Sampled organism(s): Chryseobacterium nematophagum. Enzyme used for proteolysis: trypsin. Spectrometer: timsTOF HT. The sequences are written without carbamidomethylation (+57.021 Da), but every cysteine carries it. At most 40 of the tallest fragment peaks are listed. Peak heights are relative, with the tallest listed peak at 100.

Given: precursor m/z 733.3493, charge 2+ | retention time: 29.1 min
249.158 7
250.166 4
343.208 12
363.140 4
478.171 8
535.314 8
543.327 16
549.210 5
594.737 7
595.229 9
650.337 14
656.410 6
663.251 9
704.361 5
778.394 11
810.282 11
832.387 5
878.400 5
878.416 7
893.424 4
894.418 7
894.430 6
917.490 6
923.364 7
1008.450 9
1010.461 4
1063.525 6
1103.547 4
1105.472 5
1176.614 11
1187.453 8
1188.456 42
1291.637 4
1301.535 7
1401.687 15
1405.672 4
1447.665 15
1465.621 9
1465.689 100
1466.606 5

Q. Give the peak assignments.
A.
ion	m/z
y3 +PAR	343.208
y5 +SI	543.327
y6 +I	656.410
y8 +NM[+15.9949]	917.490
y10 +DA	1103.547
b3 +[-17.0265]-QHN	363.140
b4 +D	478.171
b5 +A	549.210
b6 +N	663.251
b7 +M[+15.9949]	810.282
b8 +I	923.364
b10-H2O	1105.472
p	1465.689

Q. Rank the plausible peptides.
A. [-17.0265]-QHNDANM[+15.9949]ISIPAR (99%)

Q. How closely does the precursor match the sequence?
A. Computed m/z 733.3463, giving +4.1 ppm error.

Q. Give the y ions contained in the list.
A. y3, y5, y6, y8 and y10.

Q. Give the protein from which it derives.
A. Ribose 5-phosphate isomerase B (rpiB, A0A3M7LGT3), residues 98 to 110.